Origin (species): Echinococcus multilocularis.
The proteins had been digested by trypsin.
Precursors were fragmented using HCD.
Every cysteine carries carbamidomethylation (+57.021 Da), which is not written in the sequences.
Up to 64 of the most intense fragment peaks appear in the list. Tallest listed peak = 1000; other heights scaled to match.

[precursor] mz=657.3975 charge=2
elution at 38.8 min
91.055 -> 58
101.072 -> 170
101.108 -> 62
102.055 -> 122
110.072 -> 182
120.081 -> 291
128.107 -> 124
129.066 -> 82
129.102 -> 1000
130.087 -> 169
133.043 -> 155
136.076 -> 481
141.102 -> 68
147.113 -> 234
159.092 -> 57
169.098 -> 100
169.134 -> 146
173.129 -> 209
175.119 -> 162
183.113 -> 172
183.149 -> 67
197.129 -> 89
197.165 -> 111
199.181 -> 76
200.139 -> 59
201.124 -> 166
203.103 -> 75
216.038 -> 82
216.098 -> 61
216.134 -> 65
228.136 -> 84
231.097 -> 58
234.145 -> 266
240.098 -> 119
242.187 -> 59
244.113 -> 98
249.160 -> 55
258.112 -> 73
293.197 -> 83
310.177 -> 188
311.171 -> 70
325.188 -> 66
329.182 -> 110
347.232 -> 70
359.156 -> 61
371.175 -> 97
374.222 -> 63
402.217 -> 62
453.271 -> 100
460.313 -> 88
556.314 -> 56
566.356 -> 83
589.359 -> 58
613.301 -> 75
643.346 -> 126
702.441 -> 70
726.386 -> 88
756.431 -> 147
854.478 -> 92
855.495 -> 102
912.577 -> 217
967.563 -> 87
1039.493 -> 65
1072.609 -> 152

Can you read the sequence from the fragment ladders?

The precursor is at m/z 657.3975, its charge is 2+, and its neutral mass is 1312.780 Da.

y ladder, read from the C-terminal end, beginning with water plus a proton (19.018):
y1 147.113: +128.095 = K
y2 234.145: +87.032 = S
y3 347.232: +113.087 = L/I
y4 460.313: +113.081 = L/I
y5 589.359: +129.046 = E
y6 702.441: +113.082 = L/I
y8 912.577: +210.136 = possibly L/I + P
y9 1072.609: +160.032 = C(+57.02)
Difference between MH+ and the last y ion: 241.18 = possibly K + L/I

b series, read from the N-terminus, beginning at a proton (1.007):
b2 242.187: +241.180 = possibly K + L/I
b3 402.217: +160.030 = C(+57.02)
b(n) 854.478: +452.261 = a gap that this step does not resolve
b(n) 967.563: +113.085 = L/I
The whole peptide (MH+ - H2O) lies 328.21 above the last b ion, matching a gap that this step does not resolve

So far the sequence reads [gap 241.180]C[gap 210.136]LELLSK, with masses in place of the unread parts. L stands for leucine or isoleucine, which have the same mass.

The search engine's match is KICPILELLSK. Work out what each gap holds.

241.180 = KI (calculated 241.179)
210.136 = PI (calculated 210.137)
The peptide's calculated mass is 1312.779 Da.

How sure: 0.99
Peak labels:
- 129.102: y1-H2O
- 234.145: y2
- 147.113: y1
- 912.577: y8
- 130.087: y1-NH3
- 133.043: imm C(cam)
- 1072.609: y9
- 102.055: imm E
- 453.271: int(PILE)
- 371.175: int(ICP)
- 854.478: b7
- 460.313: y4
- 967.563: b8
- 566.356: int(PILEL)
- 347.232: y3
- 702.441: y6
- 216.134: y2-H2O
- 374.222: a3
- 402.217: b3
- 101.108: a1
- 242.187: b2
- 589.359: y5
Probable second peptide in the scan: VTEQVLSFVYK [z=2] - b2 201.124, y2 310.177, y4 556.314, y5 643.346, y6 756.431, y7 855.495